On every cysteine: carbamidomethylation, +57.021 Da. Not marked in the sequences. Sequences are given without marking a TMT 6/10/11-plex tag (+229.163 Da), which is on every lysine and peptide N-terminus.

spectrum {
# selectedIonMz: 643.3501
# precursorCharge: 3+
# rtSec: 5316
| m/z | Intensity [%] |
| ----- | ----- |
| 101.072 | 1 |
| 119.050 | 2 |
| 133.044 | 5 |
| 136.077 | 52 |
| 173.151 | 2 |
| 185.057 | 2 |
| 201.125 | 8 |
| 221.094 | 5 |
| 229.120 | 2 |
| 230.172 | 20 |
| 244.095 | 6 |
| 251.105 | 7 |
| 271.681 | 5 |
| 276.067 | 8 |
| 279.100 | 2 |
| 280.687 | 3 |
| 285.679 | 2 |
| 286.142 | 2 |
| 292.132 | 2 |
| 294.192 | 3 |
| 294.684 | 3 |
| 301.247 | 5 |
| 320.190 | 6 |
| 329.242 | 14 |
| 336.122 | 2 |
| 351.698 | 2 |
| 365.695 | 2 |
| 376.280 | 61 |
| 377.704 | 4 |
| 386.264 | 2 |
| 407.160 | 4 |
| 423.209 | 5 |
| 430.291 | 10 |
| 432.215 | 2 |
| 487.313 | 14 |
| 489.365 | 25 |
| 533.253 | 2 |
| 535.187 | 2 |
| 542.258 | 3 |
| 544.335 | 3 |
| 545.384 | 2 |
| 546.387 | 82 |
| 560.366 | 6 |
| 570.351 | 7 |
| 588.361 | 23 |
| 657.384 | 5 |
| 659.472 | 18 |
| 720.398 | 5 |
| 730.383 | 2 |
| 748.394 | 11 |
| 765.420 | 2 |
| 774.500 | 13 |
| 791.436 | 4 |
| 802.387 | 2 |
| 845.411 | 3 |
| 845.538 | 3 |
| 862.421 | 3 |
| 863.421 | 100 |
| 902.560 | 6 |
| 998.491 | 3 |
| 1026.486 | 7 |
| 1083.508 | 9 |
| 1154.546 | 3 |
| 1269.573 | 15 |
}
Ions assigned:
376.280,y1 +K
489.365,y2 +I
546.387,y3 +G
659.472,y4 +L
774.500,y5 +D
845.538,y6 +A
902.560,y7 +G
329.242,b1 +V
430.291,b2 +T
487.313,b3 +G
588.361,b4 +T
748.394,b5 +C
863.421,b6 +D
1026.486,b7 +Y
1083.508,b8 +G
1154.546,b9 +A
1269.573,b10 +D
570.351,b4-H2O
730.383,b5-H2O
845.411,b6-H2O
301.247,a1
560.366,a4
720.398,a5
998.491,a7
201.125,int. DL-CO
221.094,int. YG
229.120,int. DL
244.095,int. GAD
251.105,int. DY-CO
276.067,int. CD
279.100,int. DY
286.142,int. DLG
292.132,int. YGA
336.122,int. DYG
407.160,int. DYGA
133.044,immonium C(cam)
136.077,immonium Y
230.172,whole tag
Call: VTGTCDYGADLGIK
Confidence: 99%
Mods: only the fixed ones
Elemental formula: C78[13C]8H140N18[15N]2O27S
Theoretical neutral mass: 1927.0127 Da
Precursor error: +8.2 ppm
Share of listed intensity explained: 89%
Bonds covered: 13 of 13
Protein match: Aldehyde oxidase and xanthine dehydrogenase molybdopterin binding (Dhaf_3146, B8G1B6)
Residues: 189-202
Organism: Desulfitobacterium hafniense
Precursor neutral mass: 1927.028 Da
Stretches of unproven order: none

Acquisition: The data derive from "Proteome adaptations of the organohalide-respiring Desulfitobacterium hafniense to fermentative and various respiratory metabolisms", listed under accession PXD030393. Organism: Desulfitobacterium hafniense DCB-2. Conditions of this sample: strain: DCB-2; material: cells; extract: OFF-Gel peptide fraction; fraction: 01. Digest: trypsin. Mass spectrometer: Orbitrap Fusion Lumos. Fragmentation method: HCD.